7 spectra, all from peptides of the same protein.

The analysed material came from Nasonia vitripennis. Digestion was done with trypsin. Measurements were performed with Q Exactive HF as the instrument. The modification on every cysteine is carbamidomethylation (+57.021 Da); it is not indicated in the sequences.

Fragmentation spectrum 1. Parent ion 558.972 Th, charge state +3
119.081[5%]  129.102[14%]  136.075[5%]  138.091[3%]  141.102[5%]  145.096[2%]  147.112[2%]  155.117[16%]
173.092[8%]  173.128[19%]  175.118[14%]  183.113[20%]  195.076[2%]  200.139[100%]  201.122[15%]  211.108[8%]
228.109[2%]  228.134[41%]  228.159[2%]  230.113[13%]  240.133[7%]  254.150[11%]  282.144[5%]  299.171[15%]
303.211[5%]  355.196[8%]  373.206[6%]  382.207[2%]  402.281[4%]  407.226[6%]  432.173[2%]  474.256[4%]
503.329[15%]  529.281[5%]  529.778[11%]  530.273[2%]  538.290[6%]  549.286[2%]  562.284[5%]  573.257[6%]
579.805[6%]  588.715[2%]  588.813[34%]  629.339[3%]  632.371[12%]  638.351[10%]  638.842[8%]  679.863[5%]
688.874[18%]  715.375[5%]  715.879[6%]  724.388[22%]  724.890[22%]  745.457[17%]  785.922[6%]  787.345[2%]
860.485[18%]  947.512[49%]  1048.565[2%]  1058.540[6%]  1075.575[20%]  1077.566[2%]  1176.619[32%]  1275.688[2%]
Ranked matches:
#1 NLATVTQSDLETVKR	0.99
Peak assignments: y1 175.118, y2 303.211, y3 402.281, y4 503.329, y5 632.371, y6 745.457, y7 860.485, y8 947.512, y8++ 474.256, y9 1075.575, y9++ 538.290, y10 1176.619, y10++ 588.813, y11 1275.688, y11++ 638.351, y12++ 688.874, y13++ 724.388, b2 228.134, b3 299.171, y9-NH3 1058.540, y9-H2O++ 529.281, y9-NH3++ 529.778, y10-H2O++ 579.805, y11-H2O++ 629.339, y12-H2O++ 679.863, y13-NH3++ 715.879, b2-NH3 211.108, b3-NH3 282.144, b4-H2O 382.207, a2 200.139, int AT-CO 145.096, int AT 173.092, int TV-CO 173.128, int TV-H2O 183.113, int TV 201.122, int TQ 230.113, int ATVT 373.206, int TQSD 432.173, y13++ isotope 724.890

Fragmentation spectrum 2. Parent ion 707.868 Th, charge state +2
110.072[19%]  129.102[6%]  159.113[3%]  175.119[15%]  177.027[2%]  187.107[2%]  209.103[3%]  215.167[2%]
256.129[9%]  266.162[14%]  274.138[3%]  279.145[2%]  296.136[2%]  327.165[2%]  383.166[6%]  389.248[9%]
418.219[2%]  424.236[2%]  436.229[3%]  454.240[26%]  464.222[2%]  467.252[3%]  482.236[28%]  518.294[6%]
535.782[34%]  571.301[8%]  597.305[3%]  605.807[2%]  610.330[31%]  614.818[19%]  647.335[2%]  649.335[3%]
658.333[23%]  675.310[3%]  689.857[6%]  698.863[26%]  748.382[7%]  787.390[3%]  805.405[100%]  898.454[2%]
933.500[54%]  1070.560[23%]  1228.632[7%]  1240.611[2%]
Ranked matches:
#1 VSSAHKGTEETLR	0.99
Peak assignments: y1 175.119, y3 389.248, y4 518.294, y5 647.335, y6 748.382, y7 805.405, y8 933.500, y8++ 467.252, y9 1070.560, y9++ 535.782, y10++ 571.301, y11 1228.632, y11++ 614.818, y12++ 658.333, b2 187.107, b3 274.138, b5 482.236, b6 610.330, b12 1240.611, y7-H2O 787.390, y11-H2O++ 605.807, b3-H2O 256.129, b4-H2O 327.165, b5-H2O 464.222, b7-H2O 649.335, a2 159.113, a5 454.240, prec-H2O++ 698.863, int AH 209.103, int HK 266.162, int SAH 296.136, int SSAH 383.166, immonium H 110.072

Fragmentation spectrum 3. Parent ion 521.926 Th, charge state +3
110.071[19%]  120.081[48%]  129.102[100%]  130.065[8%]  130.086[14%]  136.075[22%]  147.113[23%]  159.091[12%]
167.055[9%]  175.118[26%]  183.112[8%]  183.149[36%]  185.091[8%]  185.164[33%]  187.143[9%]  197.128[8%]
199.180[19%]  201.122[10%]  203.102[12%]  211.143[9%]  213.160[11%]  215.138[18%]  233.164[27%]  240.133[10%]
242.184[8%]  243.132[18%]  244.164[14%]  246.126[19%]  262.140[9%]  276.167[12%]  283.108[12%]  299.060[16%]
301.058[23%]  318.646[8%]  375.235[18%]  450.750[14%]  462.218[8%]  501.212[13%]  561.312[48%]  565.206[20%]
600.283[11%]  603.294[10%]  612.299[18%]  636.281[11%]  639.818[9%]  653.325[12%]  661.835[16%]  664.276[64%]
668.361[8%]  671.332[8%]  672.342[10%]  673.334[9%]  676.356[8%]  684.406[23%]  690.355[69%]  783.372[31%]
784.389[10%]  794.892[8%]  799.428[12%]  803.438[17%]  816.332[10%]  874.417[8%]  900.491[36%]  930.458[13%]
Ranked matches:
#1 KCEM(+15.99)VPIEWVTR	0.99
Peak assignments: y1 175.118, y2 276.167, y3 375.235, y4 561.312, y5 690.355, y6 803.438, y7 900.491, y7++ 450.750, b4 565.206, b4++ 283.108, b5 664.276, b7 874.417, y5-H2O 672.342, y5-NH3 673.334, b4-CH4SO 501.212, b5-CH4SO 600.283, a5 636.281, immonium W 159.091

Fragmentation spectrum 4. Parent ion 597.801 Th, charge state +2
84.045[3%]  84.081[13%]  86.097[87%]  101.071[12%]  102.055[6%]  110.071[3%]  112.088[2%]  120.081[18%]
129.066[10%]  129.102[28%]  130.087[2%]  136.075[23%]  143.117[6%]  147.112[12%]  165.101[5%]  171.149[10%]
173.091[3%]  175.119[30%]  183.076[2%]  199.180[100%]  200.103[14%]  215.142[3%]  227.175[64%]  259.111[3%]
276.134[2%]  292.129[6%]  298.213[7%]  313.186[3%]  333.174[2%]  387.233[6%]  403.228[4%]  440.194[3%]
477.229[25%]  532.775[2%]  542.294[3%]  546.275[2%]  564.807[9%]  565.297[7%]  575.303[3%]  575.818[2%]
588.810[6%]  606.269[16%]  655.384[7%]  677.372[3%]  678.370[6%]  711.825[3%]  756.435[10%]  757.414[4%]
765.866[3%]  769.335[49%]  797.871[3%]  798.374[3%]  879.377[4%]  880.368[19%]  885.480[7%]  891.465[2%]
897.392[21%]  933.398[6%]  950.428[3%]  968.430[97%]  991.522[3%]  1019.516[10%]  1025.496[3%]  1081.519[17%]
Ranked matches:
#1 ILAQYEGSGEK	0.90
Peak assignments: y1 147.112, y3 333.174, y5 477.229, y6 606.269, y7 769.335, y8 897.392, y9 968.430, y10 1081.519, b2 227.175, b3 298.213, y1-H2O 129.102, y1-NH3 130.087, y8-H2O 879.377, y8-NH3 880.368, y8-H2O++ 440.194, a2 199.180, int AQ 200.103, int QY 292.129, int LAQ 313.186, immonium E-H2O 84.045, immonium K-NH3 84.081, immonium L/I 86.097, immonium Q 101.071, immonium E 102.055, immonium Y 136.075

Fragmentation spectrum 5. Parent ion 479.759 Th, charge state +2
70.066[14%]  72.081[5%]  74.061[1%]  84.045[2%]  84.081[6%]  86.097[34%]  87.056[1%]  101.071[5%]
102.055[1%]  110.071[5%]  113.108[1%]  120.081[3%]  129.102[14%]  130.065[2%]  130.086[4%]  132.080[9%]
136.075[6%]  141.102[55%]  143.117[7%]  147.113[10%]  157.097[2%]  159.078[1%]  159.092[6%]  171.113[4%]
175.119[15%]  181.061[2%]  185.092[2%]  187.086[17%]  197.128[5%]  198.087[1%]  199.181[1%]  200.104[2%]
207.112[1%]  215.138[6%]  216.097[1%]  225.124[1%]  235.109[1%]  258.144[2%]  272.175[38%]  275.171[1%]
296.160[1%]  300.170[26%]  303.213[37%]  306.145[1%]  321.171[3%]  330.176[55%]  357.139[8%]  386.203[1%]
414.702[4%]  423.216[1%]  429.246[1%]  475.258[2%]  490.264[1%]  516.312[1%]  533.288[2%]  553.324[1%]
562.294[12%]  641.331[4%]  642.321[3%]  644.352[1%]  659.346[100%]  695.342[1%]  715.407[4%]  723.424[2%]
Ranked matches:
#1 LWPSGDKR	0.99
Peak assignments: y1 175.119, y2 303.213, y4 475.258, y5 562.294, y6 659.346, y6++ 330.176, y7++ 423.216, b2 300.170, y6-H2O 641.331, y6-NH3 642.321, y6-H2O++ 321.171, y7-NH3++ 414.702, a2 272.175, int PS-CO 157.097, int PS 185.092, int PSGD 357.139, immonium P 70.066, immonium K-NH3 84.081, immonium L/I 86.097, immonium W 159.092

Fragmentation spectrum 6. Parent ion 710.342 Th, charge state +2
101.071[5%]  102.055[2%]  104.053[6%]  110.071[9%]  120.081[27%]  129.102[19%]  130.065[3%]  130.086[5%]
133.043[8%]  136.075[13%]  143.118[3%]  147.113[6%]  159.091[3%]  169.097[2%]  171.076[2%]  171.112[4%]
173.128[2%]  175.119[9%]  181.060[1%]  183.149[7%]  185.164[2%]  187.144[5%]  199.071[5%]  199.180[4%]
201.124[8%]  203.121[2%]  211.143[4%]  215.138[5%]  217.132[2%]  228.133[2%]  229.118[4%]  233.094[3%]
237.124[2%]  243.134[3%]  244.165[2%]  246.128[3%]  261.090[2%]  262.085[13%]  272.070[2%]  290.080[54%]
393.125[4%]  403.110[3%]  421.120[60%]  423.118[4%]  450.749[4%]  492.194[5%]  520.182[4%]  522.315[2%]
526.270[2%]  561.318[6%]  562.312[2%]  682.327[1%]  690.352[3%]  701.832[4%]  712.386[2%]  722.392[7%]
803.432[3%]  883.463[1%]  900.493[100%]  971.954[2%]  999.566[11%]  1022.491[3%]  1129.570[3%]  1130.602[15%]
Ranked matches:
#1 CEMVPIEWVTR	0.99
Peak assignments: y1 175.119, y4 561.318, y5 690.352, y6 803.432, y7 900.493, y7++ 450.749, y8 999.566, y9 1130.602, b2 290.080, b3 421.120, b4 520.182, y7-NH3 883.463, b2-H2O 272.070, b3-H2O 403.110, a1 133.043, a2 262.085, a3 393.125, a4 492.194, prec-NH3++ 701.832, int VT-CO 173.128, int PI-CO 183.149, int VT 201.124, int PI 211.143, int IE-CO 215.138, int EM-CO 233.094, int IE 243.134, int EM 261.090, immonium E 102.055, immonium M 104.053, immonium W 159.091

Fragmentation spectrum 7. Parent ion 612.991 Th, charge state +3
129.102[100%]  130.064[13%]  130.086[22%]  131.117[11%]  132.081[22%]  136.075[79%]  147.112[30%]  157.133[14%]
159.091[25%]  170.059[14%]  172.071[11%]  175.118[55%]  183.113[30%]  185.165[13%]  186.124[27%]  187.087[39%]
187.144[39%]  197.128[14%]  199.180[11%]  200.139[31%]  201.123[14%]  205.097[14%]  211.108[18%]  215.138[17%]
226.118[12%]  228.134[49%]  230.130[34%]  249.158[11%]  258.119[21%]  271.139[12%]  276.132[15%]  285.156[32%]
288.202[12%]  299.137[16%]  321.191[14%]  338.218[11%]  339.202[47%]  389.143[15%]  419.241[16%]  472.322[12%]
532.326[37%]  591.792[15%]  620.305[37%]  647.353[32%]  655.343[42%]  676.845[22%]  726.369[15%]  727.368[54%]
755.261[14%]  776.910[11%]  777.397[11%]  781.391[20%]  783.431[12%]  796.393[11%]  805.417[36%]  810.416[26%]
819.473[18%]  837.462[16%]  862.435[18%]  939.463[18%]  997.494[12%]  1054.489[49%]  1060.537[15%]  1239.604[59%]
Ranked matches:
#1 LNGVTIGKDEYDIMLR	0.99
Peak assignments: y1 175.118, y2 288.202, y3 419.241, y4 532.326, y5 647.353, y6 810.416, y7 939.463, y8 1054.489, y9++ 591.792, y10 1239.604, y10++ 620.305, y11++ 676.845, y12++ 727.368, y13++ 776.910, y14++ 805.417, y15++ 862.435, b2 228.134, b3 285.156, b2-NH3 211.108, a2 200.139, int NG 172.071, int VT-H2O 183.113, int GK 186.124, int TI-CO 187.144, int TI-H2O 197.128, int VT 201.123, int TI 215.138, int NGV 271.139, immonium Y 136.075

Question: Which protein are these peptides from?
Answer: PurE domain-containing protein (100122105, A0A7M7G957).

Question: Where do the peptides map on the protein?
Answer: KCEMVPIEWVTR (87-98), CEMVPIEWVTR (88-98), LNGVTIGKDEYDIMLR (149-164), LWPSGDKR (212-219), NLATVTQSDLETVKR (229-243), VSSAHKGTEETLR (294-306), ILAQYEGSGEK (307-317).

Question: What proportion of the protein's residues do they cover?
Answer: 75 of 421 residues; coverage 18%.